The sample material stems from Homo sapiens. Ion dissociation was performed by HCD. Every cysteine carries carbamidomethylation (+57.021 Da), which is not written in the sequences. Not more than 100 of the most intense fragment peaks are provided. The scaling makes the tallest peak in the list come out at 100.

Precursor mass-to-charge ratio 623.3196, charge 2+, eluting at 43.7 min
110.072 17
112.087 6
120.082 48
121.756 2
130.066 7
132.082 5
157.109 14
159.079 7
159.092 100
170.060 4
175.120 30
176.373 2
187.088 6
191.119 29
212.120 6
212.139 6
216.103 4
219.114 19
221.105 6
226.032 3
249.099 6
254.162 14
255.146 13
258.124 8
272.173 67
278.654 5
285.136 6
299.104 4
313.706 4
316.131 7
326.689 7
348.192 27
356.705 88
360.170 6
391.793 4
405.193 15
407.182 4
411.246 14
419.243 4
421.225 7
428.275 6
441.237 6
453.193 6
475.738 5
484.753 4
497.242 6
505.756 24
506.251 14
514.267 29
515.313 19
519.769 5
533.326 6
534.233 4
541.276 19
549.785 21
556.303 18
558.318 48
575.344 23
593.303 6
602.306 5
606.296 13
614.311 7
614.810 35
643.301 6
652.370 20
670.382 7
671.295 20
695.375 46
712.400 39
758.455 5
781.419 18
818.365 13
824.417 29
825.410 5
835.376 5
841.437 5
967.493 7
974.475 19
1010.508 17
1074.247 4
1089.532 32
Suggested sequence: FAWEHFRPR, probability 99%
Monoisotopic mass: 1244.6203 Da
Error: +3.5 ppm
Cleavages seen: 8 of 8
Organism: Homo sapiens
Measured neutral mass: 1244.625 Da
Explained peaks: 110.072 [imm(H)] | 112.087 [imm(R-NH3)] | 120.082 [imm(F)] | 157.109 [y1-H2O] | 159.092 [imm(W)] | 175.120 [y1] | 191.119 [a2] | 219.114 [b2] | 254.162 [y2-H2O] | 255.146 [y2-NH3] | 258.124 [internal AW] | 272.173 [y2] | 285.136 [internal HF] | 316.131 [internal WE] | 348.192 [y5-NH3++] | 356.705 [y5++] | 405.193 [b3] | 411.246 [y3-NH3] | 421.225 [y6++] | 428.275 [y3] | 441.237 [internal HFR] | 453.193 [internal WEH] | 505.756 [y7-NH3++] | 514.267 [y7++] | 534.233 [b4] | 541.276 [y8-NH3++] | 549.785 [y8++] | 558.318 [y4-NH3] | 575.344 [y4] | 614.311 [prec-H2O++] | 614.810 [prec-NH3++] | 643.301 [a5] | 671.295 [b5] | 695.375 [y5-NH3] | 712.400 [y5] | 818.365 [b6] | 824.417 [y6-NH3] | 974.475 [b7] | 1010.508 [y7-NH3]